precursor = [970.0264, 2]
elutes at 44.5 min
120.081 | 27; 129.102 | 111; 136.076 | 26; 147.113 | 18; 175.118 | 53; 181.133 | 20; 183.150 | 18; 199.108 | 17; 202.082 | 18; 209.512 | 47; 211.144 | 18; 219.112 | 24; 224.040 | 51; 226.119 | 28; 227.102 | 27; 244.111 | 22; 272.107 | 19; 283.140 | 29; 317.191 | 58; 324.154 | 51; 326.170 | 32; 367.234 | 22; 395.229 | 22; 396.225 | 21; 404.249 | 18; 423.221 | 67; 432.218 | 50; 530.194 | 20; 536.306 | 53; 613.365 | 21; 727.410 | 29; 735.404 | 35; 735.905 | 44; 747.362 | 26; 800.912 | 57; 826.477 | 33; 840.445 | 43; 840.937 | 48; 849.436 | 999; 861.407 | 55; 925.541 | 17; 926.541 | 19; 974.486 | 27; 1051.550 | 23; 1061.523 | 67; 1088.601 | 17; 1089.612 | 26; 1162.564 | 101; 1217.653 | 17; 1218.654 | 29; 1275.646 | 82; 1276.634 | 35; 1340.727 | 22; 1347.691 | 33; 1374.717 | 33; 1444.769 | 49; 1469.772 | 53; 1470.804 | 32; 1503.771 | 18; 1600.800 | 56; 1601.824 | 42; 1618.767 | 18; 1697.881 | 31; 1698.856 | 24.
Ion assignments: 175.118 is y1; 317.191 is y3; 432.218 is y4; 747.362 is y7; 861.407 is y8; 974.486 is y9; 1061.523 is y10; 1162.564 is y11; 1275.646 is y12; 1374.717 is y13; 1503.771 is y14; 1600.800 is y15; 800.912 is y15++; 1697.881 is y16; 849.436 is y16++; 840.445 is y16-H2O++; 840.937 is y16-NH3++; 183.150 is internal IP-CO; 199.108 is internal PE-CO; 202.082 is internal NS; 211.144 is internal IP; 227.102 is internal PE; 324.154 is internal PPE; 326.170 is internal PEV; 423.221 is internal PPEV; 536.306 is internal PPEVL
Top hit: KIPPEVLTSLNSIDDAAR
Match probability: 99%
Modifications: none; Theoretical neutral mass: 1938.0422 Da; Mass error: -2.0 ppm; Explained intensity: 65%; Bond coverage: 13 of 17; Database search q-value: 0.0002

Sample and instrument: The protease here was trypsin. Measured on Q Exactive HF.